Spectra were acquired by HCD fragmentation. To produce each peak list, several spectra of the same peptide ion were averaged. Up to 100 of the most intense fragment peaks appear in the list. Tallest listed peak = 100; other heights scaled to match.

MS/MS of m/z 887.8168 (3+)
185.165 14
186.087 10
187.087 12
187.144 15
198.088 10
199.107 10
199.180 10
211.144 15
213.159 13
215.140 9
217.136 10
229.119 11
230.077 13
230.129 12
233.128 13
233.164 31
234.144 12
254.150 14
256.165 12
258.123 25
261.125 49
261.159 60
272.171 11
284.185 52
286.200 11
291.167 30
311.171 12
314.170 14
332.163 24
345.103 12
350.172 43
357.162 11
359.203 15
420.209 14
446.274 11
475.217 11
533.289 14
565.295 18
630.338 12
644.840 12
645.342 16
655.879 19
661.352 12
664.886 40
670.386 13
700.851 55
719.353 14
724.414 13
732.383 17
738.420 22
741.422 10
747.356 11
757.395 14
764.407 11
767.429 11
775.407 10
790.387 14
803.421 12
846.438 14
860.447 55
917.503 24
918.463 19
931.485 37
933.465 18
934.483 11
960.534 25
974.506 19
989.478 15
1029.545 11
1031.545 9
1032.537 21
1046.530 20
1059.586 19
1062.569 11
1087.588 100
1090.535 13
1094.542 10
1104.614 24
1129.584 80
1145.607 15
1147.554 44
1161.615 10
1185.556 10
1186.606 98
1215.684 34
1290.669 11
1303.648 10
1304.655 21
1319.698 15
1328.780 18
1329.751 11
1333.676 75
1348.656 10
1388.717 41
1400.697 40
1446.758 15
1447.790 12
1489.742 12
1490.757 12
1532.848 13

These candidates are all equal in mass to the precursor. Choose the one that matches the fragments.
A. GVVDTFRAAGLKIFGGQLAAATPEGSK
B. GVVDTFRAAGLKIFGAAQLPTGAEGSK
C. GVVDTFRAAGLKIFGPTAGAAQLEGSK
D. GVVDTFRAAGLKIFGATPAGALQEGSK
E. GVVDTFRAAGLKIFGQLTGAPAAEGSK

Option: C; peptide: GVVDTFRAAGLKIFGPTAGAAQLEGSK.

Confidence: confident
Fragment annotation: 199.11 = internal PT, 233.16 = internal IF-CO, 234.14 = y2, 256.17 = b3, 261.16 = internal IF, 291.17 = y3, 314.17 = internal VVD, 420.21 = y4, 446.27 = internal KIFG, 533.29 = y5, 565.30 = y12++, 655.88 = b13-H2O++, 661.35 = y6, 664.89 = b13++, 732.38 = y7, 738.42 = b14++, 757.40 = b7-H2O, 775.41 = b7, 803.42 = y8, 846.44 = b8, 860.45 = y9, 931.49 = y10, 974.51 = b10, 1032.54 = y11, 1059.59 = a11, 1087.59 = b11, 1129.58 = y12, 1186.61 = y13, 1215.68 = b12, 1328.78 = b13, 1333.68 = y14, 1446.76 = y15, 1532.85 = b15